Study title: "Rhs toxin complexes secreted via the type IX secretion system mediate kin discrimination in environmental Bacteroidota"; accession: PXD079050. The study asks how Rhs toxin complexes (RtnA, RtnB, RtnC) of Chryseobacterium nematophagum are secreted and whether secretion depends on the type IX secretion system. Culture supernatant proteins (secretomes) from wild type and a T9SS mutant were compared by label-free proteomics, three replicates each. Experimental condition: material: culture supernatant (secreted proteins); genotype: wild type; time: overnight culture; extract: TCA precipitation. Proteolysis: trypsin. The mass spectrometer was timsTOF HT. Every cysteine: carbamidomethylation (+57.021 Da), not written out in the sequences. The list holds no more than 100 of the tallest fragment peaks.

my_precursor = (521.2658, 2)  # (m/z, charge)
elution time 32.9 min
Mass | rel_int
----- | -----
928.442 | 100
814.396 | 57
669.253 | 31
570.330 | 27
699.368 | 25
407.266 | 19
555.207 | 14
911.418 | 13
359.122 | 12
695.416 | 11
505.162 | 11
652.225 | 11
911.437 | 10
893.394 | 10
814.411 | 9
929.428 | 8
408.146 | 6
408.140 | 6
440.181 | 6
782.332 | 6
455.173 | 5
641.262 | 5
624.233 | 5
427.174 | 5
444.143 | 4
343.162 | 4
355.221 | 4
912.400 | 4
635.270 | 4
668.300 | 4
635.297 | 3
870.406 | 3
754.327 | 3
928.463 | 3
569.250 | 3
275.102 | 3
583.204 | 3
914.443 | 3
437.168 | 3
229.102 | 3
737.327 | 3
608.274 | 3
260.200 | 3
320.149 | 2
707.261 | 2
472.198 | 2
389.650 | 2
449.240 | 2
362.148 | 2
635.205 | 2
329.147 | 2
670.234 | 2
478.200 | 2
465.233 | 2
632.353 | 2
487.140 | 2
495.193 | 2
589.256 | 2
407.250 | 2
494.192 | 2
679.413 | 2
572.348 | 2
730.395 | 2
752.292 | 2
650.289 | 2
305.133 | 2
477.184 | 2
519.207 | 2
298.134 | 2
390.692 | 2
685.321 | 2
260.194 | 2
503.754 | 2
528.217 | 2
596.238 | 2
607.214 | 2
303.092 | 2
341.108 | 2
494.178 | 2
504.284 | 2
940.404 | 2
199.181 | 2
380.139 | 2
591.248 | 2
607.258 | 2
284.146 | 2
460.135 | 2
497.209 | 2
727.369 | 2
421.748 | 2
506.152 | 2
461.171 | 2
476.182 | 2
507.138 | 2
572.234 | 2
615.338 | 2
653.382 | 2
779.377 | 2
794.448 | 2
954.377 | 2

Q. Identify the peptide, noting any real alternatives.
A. {"INDEYFIK": 0.99}

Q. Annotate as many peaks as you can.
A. 260.200 y2; 341.108 int(NDE-H2O); 343.162 b3; 359.122 int(NDE); 407.266 y3; 408.140 int(DEY); 440.181 int(EYF); 455.173 b4-NH3; 472.198 b4; 555.207 int(DEYF); 570.330 y4; 635.270 b5; 699.368 y5; 782.332 b6; 814.396 y6; 911.418 y7-NH3; 928.442 y7

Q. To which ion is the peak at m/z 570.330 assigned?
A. m/z 570.330 is y4: the last 4 residues (YFIK), charge 1+.

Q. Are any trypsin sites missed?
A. No.